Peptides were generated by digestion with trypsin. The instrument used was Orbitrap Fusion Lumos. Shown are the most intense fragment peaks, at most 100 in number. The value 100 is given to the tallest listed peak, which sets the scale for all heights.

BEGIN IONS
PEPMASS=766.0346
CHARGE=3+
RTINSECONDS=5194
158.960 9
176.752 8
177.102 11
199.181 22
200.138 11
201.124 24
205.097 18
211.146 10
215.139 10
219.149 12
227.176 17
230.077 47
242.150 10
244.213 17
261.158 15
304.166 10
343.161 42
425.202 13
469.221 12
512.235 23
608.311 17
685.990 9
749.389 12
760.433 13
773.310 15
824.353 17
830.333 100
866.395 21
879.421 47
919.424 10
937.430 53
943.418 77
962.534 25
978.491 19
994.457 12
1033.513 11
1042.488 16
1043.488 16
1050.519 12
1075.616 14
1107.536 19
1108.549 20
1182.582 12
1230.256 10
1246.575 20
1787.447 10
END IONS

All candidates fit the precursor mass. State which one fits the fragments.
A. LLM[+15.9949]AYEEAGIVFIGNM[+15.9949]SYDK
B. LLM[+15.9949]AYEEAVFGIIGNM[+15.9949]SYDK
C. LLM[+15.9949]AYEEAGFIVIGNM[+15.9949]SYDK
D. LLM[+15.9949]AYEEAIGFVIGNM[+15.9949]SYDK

Choice D, LLM[+15.9949]AYEEAIGFVIGNM[+15.9949]SYDK.

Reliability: very strong, 99%
Peak identities:
425.202  y3
512.235  y4
773.310  y6
830.333  y7
943.418  y8
1042.488  y9
1246.575  y11
227.176  b2
608.311  b5
866.395  b7
937.430  b8
1050.519  b9
1107.536  b10
879.421  y8-CH4SO
978.491  y9-CH4SO
1182.582  y11-CH4SO
919.424  b8-H2O
199.181  a2
177.102  internal GF-CO
205.097  internal GF
242.150  internal AIG
304.166  internal GFV
1043.488  y9 isotope
1108.549  b10 isotope